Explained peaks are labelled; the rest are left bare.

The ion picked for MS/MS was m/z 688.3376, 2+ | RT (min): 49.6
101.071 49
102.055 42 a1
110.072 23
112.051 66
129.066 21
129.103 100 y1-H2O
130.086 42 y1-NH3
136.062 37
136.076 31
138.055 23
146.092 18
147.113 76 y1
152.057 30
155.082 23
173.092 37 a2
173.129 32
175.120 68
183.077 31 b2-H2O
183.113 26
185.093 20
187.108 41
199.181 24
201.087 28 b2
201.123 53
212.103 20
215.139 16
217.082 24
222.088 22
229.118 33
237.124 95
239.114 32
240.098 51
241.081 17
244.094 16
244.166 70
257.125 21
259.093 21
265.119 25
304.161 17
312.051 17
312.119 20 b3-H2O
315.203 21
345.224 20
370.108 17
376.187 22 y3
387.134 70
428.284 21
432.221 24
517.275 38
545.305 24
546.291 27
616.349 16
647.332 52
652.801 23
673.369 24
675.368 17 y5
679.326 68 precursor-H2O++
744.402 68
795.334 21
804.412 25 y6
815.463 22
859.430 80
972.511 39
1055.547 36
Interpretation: EAEELEK(cm)INDK
Estimated probability: 0.60

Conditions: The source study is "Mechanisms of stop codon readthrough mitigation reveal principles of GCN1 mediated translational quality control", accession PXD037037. The study's record names Caenorhabditis elegans and Homo sapiens. Proteins were cut into peptides with trypsin. Note that the data were acquired on Q Exactive HF with HCD fragmentation.